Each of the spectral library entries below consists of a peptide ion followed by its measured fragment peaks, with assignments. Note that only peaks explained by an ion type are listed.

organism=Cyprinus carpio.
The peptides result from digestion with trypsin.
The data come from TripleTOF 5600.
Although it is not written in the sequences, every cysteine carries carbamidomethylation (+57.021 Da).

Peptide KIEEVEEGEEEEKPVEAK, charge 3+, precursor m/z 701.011
129.100 | 5900 y1-H2O+
218.150 | 4567 y2+
259.094 | 2661 internal EE
347.190 | 2014 y3+
371.223 | 2591 b3+
397.208 | 2591 internal PVEA
500.279 | 3992 b4+
543.309 | 10000 y5+
671.397 | 4677 y6+
687.336 | 2014 y12++
728.379 | 4677 b6+
751.858 | 1942 y13++
800.448 | 2591 y7+
828.383 | 1942 b14++
857.429 | 2591 b7+
930.420 | 3310 y16++
986.973 | 3236 y17++
1043.499 | 1942 b9+
1058.543 | 2661 y9+
1169.546 | 1942 y10-H2O+
1172.514 | 1737 b10+
1187.581 | 1942 y10+
1244.583 | 3236 y11+
1373.637 | 3884 y12+
Estimated confidence: almost certain, 99%

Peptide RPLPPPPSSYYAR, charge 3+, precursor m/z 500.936
136.077 | 407 imm. Y
254.166 | 704 b2+
367.244 | 10000 b3+
464.301 | 1901 b4+
561.347 | 594 b5+
659.315 | 407 y5+
746.350 | 1974 y6+
825.383 | 1576 y7-H2O+
843.404 | 5620 y7+
922.444 | 512 y8-H2O+
940.467 | 1671 y8+
Estimated confidence: almost certain, 99%

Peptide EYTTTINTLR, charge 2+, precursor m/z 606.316
102.057 | 950 a1+
265.119 | 4668 a2+
376.147 | 753 b3-H2O+
389.255 | 1300 y3+
503.293 | 5366 y4+
616.377 | 6001 y5+
717.427 | 10000 y6+
818.469 | 5781 y7+
919.528 | 5571 y8+
Estimated confidence: almost certain, 99%

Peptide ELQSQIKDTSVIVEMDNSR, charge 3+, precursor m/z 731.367
175.121 | 608 y1+
215.140 | 777 a2+
244.130 | 777 internal KD
353.184 | 2026 b3-H2O+
376.192 | 2676 y3+
440.212 | 930 b4-H2O+
458.229 | 608 b4+
491.221 | 1769 y4+
556.782 | 929 b10-H2O++
568.273 | 821 b5-H2O+
586.283 | 921 b5+
615.318 | 780 b11++
622.261 | 4595 y5+
681.363 | 1372 b6-H2O+
699.369 | 1090 b6+
733.297 | 997 y6-H2O+
751.305 | 10000 y6+
850.375 | 8262 y7+
963.449 | 4553 y8+
1062.533 | 760 y9+
1112.568 | 2209 b10-H2O+
1130.557 | 1554 b10+
1211.626 | 1580 b11-H2O+
1229.646 | 3091 b11+
1365.626 | 609 y12+
Estimated confidence: almost certain, 99%